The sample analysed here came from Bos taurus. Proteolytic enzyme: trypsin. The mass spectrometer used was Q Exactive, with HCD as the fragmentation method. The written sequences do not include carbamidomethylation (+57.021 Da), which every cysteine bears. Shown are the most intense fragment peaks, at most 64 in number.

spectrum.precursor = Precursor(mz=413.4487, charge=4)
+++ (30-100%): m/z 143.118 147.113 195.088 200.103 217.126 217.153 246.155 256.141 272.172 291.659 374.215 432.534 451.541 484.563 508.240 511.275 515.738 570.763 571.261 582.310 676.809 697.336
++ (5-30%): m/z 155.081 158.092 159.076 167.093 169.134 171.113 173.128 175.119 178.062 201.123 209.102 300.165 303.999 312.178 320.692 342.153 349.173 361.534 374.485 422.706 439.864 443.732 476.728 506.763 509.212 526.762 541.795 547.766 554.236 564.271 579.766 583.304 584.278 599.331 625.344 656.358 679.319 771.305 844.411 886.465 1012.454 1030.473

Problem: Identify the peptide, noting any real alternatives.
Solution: GAAVGHQGEFDAHQAR
Conf.: almost certain

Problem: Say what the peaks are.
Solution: internal AV-CO 143.118, y1-NH3 158.092, internal GH-CO 167.093, internal AV 171.113, y1 175.119, internal GH 195.088, b3 200.103, internal AH 209.102, y2 246.155, y4^2 256.141, y5^2 291.659, y6^2 349.173, y3 374.215, y7^2 422.706, y11^3 432.534, y12^3 451.541, y13^3 484.563, y14^3 508.240, y4 511.275, y9^2 515.738, b12^2 570.763, y10-NH3^2 571.261, y10^2 579.766, y5 582.310, y12^2 676.809, y6 697.336, y7 844.411, y9-H2O 1012.454, y9 1030.473

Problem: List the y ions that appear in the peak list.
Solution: y1, y2, y3, y4, y5, y6, y7, y9, y10, y11, y12, y13 and y14.

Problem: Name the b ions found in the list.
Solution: b3 and b12.